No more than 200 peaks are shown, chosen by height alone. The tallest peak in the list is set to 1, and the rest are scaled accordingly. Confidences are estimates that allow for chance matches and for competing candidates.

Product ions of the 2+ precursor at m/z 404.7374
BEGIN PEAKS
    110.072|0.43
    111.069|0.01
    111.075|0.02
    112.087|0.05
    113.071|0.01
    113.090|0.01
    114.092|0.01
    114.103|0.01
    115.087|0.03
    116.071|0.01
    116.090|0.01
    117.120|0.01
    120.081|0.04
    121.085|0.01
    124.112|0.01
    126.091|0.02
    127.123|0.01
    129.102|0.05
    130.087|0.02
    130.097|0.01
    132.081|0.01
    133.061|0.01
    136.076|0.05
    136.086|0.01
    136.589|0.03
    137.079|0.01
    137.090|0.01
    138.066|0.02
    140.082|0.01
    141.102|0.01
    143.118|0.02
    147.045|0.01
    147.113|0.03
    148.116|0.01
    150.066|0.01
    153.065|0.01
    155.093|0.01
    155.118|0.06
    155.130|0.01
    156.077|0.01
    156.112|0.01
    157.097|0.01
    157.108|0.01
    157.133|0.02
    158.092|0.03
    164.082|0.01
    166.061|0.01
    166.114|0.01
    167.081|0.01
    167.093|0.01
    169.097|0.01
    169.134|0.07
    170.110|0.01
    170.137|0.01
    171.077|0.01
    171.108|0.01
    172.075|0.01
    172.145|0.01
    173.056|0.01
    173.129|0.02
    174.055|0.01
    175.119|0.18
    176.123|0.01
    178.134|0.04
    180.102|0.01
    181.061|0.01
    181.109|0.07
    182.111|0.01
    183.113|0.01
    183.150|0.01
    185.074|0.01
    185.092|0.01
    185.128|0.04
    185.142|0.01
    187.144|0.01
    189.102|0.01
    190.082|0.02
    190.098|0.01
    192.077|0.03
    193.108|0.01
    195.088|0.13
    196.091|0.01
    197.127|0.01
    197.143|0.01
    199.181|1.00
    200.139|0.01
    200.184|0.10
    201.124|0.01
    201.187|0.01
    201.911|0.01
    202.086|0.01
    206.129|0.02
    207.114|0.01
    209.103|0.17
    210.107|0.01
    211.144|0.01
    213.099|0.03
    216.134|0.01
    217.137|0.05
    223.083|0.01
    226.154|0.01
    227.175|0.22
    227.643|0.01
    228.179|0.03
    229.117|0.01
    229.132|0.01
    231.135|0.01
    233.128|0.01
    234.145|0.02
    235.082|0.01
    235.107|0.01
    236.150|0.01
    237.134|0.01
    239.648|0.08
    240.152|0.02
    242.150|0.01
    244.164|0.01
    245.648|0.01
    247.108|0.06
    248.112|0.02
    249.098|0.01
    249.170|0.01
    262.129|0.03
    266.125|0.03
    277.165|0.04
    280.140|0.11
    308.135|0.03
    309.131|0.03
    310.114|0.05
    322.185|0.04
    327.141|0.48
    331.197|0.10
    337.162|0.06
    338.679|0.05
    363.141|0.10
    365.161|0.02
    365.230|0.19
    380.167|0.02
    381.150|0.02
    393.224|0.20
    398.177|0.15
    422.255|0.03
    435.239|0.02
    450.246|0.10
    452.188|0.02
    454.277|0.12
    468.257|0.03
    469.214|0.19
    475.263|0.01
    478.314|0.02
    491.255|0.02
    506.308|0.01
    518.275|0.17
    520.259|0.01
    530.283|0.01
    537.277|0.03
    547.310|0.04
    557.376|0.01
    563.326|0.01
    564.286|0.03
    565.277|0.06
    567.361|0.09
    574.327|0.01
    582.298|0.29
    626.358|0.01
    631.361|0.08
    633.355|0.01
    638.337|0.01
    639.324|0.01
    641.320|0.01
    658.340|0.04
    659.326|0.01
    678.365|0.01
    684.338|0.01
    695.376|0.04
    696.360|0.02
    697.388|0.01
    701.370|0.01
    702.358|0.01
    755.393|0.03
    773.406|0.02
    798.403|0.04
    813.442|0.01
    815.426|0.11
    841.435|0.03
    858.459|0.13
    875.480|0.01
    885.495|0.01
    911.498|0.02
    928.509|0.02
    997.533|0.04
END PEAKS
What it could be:
1. IIIAAHGN, 50%
2. ILIAAHGN, 50%
These differ only by I and L, which have the same mass.
Peak assignments (first sequence):
m/z 199.181: a2
m/z 327.141: y3
m/z 110.072: immonium H
m/z 582.298: y6
m/z 227.175: b2
m/z 393.224: IAAH internal
m/z 469.214: y5
m/z 209.103: AH internal
m/z 398.177: y4
m/z 195.088: HG internal
m/z 280.140: AAH internal
m/z 200.184: a2 iso1
m/z 181.109: AH-CO internal
m/z 337.162: AAHG internal
m/z 565.277: y6-NH3
m/z 310.114: y3-NH3
m/z 695.376: y7
m/z 185.128: IA internal
m/z 309.131: y3-H2O
m/z 266.125: AHG internal
m/z 228.179: b2 iso1
m/z 157.133: IA-CO internal
m/z 452.188: y5-NH3
m/z 380.167: y4-H2O
m/z 190.082: y2
m/z 381.150: y4-NH3
m/z 111.075: immonium H iso1
m/z 210.107: AH internal iso1
m/z 173.056: y2-NH3
m/z 196.091: HG internal iso1
m/z 167.093: HG-CO internal
m/z 182.111: AH-CO internal iso1
m/z 133.061: y1
m/z 678.365: y7-NH3
m/z 201.187: a2 iso2
m/z 235.107: y5^2

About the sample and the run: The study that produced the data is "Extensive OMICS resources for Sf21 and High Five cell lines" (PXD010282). Species in the dataset: Spodoptera frugiperda and Trichoplusia ni. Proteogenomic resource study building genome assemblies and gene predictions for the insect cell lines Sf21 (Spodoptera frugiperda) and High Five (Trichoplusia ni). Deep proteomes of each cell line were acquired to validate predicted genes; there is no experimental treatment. The proteins had been digested by trypsin. Fragment m/z values are singly charged equivalents where a charge could be assigned, and as recorded otherwise.